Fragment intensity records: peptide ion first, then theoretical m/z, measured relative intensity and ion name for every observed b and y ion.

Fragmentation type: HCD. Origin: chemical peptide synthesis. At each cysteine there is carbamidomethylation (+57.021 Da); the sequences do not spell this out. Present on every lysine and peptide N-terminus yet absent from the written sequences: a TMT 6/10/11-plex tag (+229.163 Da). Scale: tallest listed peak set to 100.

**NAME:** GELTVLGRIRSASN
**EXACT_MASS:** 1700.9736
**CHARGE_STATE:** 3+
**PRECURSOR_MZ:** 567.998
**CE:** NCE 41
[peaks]
	m=133.061;h=20 [y1]
	m=220.093;h=9 [y2]
	m=287.192;h=6 [b1]
	m=416.234;h=54 [b2]
	m=528.324;h=20 [b8++]
	m=529.318;h=66 [b3]
	m=534.263;h=6 [y5]
	m=584.866;h=3 [b9++]
	m=587.339;h=9 [y11++]
	m=630.366;h=100 [b4]
	m=643.881;h=14 [y12++]
	m=647.347;h=11 [y6]
	m=708.402;h=6 [y13++]
	m=729.434;h=54 [b5]
END

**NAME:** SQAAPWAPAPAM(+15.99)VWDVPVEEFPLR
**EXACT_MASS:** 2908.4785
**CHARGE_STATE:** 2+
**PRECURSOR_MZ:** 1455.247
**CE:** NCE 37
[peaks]
	m=175.119;h=6 [y1]
	m=317.202;h=11 [b1]
	m=385.256;h=7 [y3]
	m=445.261;h=29 [b2]
	m=516.298;h=70 [b3]
	m=532.324;h=14 [y4]
	m=587.335;h=100 [b4]
	m=661.367;h=9 [y5]
	m=684.388;h=10 [b5]
	m=790.409;h=2 [y6]
	m=870.467;h=32 [b6]
	m=889.478;h=2 [y7]
	m=941.504;h=29 [b7]
	m=986.531;h=19 [y8]
	m=1085.599;h=34 [y9]
	m=1109.594;h=6 [b9]
	m=1200.626;h=5 [y10]
	m=1386.705;h=4 [y11]
	m=1485.774;h=2 [y12]
END

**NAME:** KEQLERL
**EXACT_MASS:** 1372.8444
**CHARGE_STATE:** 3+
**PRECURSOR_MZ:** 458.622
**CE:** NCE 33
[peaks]
	m=132.102;h=7 [y1]
	m=288.203;h=27 [y2]
	m=294.218;h=13 [b1++]
	m=358.739;h=33 [b2++]
	m=422.768;h=53 [b3++]
	m=479.310;h=40 [b4++]
	m=530.330;h=13 [y4]
	m=543.832;h=100 [b5++]
	m=658.388;h=13 [y5]
	m=787.431;h=7 [y6]
END

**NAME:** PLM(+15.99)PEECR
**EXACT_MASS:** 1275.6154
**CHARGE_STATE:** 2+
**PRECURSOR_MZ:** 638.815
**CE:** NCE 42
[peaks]
	m=175.119;h=63 [y1]
	m=327.223;h=5 [b1]
	m=335.150;h=100 [y2]
	m=440.307;h=71 [b2]
	m=464.192;h=33 [y3]
	m=587.342;h=15 [b3]
	m=593.235;h=2 [y4]
	m=690.288;h=40 [y5]
	m=813.438;h=2 [b5]
END

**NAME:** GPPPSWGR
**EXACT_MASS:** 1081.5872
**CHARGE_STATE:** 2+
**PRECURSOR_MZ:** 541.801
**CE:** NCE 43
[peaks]
	m=175.119;h=71 [y1]
	m=232.140;h=13 [y2]
	m=287.192;h=100 [b1]
	m=301.656;h=4 [y5++]
	m=350.182;h=12 [y6++]
	m=384.244;h=57 [b2]
	m=398.709;h=4 [y7++]
	m=418.220;h=11 [y3]
	m=505.252;h=5 [y4]
	m=602.305;h=26 [y5]
	m=665.382;h=51 [b5]
	m=699.357;h=28 [y6]
	m=796.410;h=39 [y7]
	m=851.461;h=5 [b6]
END

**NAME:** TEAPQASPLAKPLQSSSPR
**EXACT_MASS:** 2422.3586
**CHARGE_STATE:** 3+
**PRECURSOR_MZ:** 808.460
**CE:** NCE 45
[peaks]
	m=175.119;h=15 [y1]
	m=272.172;h=17 [y2]
	m=331.218;h=31 [b1]
	m=359.204;h=6 [y3]
	m=446.236;h=5 [y4]
	m=460.260;h=99 [b2]
	m=531.298;h=100 [b3]
	m=533.268;h=8 [y5]
	m=614.864;h=2 [y9++]
	m=628.350;h=6 [b4]
	m=650.383;h=2 [y10++]
	m=661.326;h=6 [y6]
	m=755.451;h=5 [y12++]
	m=756.409;h=25 [b5]
	m=774.410;h=4 [y7]
	m=776.959;h=2 [b11++]
	m=827.446;h=11 [b6]
	m=871.463;h=34 [y8]
	m=914.478;h=9 [b7]
	m=1124.615;h=3 [b9]
	m=1195.652;h=2 [b10]
	m=1228.721;h=3 [y9]
	m=1299.758;h=4 [y10]
	m=1412.842;h=1 [y11]
	m=1509.895;h=5 [y12]
	m=1596.927;h=2 [y13]
	m=1667.964;h=1 [y14]
END

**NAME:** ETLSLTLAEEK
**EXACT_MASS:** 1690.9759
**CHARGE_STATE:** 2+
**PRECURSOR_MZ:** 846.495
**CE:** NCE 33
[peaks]
	m=359.213;h=92 [b1]
	m=376.276;h=100 [y1]
	m=460.260;h=74 [b2]
	m=505.318;h=74 [y2]
	m=573.345;h=67 [b3]
	m=634.361;h=52 [y3]
	m=660.377;h=90 [b4]
	m=705.398;h=80 [y4]
	m=773.461;h=56 [b5]
	m=818.482;h=49 [y5]
	m=874.508;h=65 [b6]
	m=919.530;h=68 [y6]
	m=987.592;h=30 [b7]
	m=1032.614;h=23 [y7]
	m=1058.630;h=28 [b8]
	m=1119.646;h=44 [y8]
	m=1187.672;h=18 [b9]
	m=1232.730;h=15 [y9]
	m=1316.715;h=12 [b10]
	m=1333.778;h=18 [y10]
END

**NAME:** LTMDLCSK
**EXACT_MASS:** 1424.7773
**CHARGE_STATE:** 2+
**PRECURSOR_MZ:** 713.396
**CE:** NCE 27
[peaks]
	m=343.254;h=63 [b1]
	m=376.276;h=14 [y1]
	m=444.302;h=24 [b2]
	m=463.308;h=16 [y2]
	m=575.342;h=14 [b3]
	m=623.338;h=24 [y3]
	m=690.369;h=100 [b4]
	m=736.422;h=92 [y4]
	m=803.453;h=13 [b5]
	m=851.449;h=16 [y5]
	m=963.484;h=6 [b6]
	m=982.490;h=14 [y6]
	m=1050.516;h=5 [b7]
	m=1083.538;h=32 [y7]
END

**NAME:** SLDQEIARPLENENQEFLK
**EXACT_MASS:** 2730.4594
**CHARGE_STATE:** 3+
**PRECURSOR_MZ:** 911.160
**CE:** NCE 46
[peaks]
	m=317.202;h=57 [b1]
	m=376.276;h=63 [y1]
	m=430.286;h=19 [b2]
	m=489.360;h=19 [y2]
	m=545.313;h=100 [b3]
	m=571.822;h=2 [b8++]
	m=636.428;h=15 [y3]
	m=673.372;h=37 [b4]
	m=741.412;h=4 [b11++]
	m=765.471;h=6 [y4]
	m=798.433;h=2 [b12++]
	m=802.414;h=73 [b5]
	m=862.954;h=2 [b13++]
	m=893.529;h=2 [y5]
	m=915.498;h=17 [b6]
	m=919.976;h=5 [b14++]
	m=986.536;h=12 [b7]
END

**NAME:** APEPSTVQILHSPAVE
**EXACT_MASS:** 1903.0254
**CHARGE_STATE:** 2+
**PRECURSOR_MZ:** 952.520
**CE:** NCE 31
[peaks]
	m=148.060;h=2 [y1]
	m=247.129;h=10 [y2]
	m=301.207;h=53 [b1]
	m=318.166;h=2 [y3]
	m=398.260;h=1 [b2]
	m=415.219;h=43 [y4]
	m=502.251;h=20 [y5]
	m=527.303;h=27 [b3]
	m=639.310;h=21 [y6]
	m=701.898;h=53 [b11++]
	m=711.387;h=5 [b5]
	m=745.414;h=100 [b12++]
	m=752.394;h=6 [y7]
	m=793.941;h=7 [b13++]
	m=802.420;h=1 [y15++]
	m=812.435;h=10 [b6]
	m=829.459;h=25 [b14++]
	m=865.478;h=7 [y8]
	m=878.993;h=24 [b15++]
	m=911.504;h=12 [b7]
	m=993.536;h=1 [y9]
	m=1039.562;h=23 [b8]
	m=1152.646;h=22 [b9]
	m=1265.730;h=33 [b10]
	m=1377.737;h=2 [y13]
	m=1402.789;h=5 [b11]
	m=1489.821;h=3 [b12]
	m=1603.833;h=1 [y15]
END